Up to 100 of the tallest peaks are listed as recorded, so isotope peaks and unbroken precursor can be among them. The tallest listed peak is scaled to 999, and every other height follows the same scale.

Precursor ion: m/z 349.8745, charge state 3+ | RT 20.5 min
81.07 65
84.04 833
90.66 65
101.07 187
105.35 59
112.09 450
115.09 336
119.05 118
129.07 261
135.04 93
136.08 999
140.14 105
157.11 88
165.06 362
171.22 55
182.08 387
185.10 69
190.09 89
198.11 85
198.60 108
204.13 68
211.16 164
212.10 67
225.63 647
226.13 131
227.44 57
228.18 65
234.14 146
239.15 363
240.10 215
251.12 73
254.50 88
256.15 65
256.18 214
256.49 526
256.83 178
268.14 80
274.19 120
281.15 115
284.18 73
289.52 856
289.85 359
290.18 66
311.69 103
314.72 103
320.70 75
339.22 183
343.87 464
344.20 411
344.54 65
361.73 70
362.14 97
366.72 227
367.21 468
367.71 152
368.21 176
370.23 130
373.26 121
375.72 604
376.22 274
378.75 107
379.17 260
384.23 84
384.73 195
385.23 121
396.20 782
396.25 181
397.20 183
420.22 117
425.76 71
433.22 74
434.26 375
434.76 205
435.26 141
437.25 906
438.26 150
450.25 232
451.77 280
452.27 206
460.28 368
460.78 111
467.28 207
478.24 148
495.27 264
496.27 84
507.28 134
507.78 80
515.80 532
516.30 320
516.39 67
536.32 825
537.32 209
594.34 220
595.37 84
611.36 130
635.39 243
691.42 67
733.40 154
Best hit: QQRVVRVY (0.99)
Chemical formula: C46H78N16O12
Calculated mass: 1046.5985 Da
From protein: Transmembrane protein 161A (TMEM161A, Q9NX61)
Organism: Homo sapiens
Residues whose order the peaks leave open: none
Peak annotations:
| m/z | ion |
|---|---|
| 182.08 | y1 |
| 281.15 | y2 |
| 437.25 | y3 |
| 536.32 | y4 |
| 635.39 | y5 |
| 396.25 | y6^2 |
| 460.28 | y7^2 |
| 611.36 | b5 |
| 384.23 | b6^2 |
| 420.22 | y3-NH3 |
| 451.77 | y7-NH3^2 |
| 240.10 | b2-NH3 |
| 396.20 | b3-NH3 |
| 198.11 | b3-H2O^2 |
| 198.60 | b3-NH3^2 |
| 495.27 | b4-NH3 |
| 594.34 | b5-NH3 |
| 375.72 | b6-NH3^2 |
| 101.07 | a1 |
| 343.87 | parent-H2O^3 |
| 228.18 | internal RV-CO |
| 256.18 | internal RV |
| 84.04 | imm Q-NH3 |
| 112.09 | imm R-NH3 |
| 136.08 | imm Y |
| 344.20 | parent-H2O^3 iso1 |
| 344.54 | parent-H2O^3 iso2 |
| 376.22 | b6-NH3^2 iso1 |
| 397.20 | b3-NH3 iso1 |
| 438.26 | y3 iso1 |
| 452.27 | y7-NH3^2 iso1 |
| 460.78 | y7^2 iso1 |
| 496.27 | b4-NH3 iso1 |
| 537.32 | y4 iso1 |

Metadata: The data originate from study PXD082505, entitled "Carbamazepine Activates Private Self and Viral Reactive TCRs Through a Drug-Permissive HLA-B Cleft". Species: Homo sapiens. Experimental condition: strain: 721.221 B-lymphoblastoid cell line (monoallelic HLA); material: cells; genotype: HLA-B*15:02; treatment: no drug; extract: HLA class I-bound peptides (W6/32 immunoprecipitation, acid elution). No protease step here; the peptides were measured undigested. Data were collected with HCD fragmentation on Orbitrap Fusion.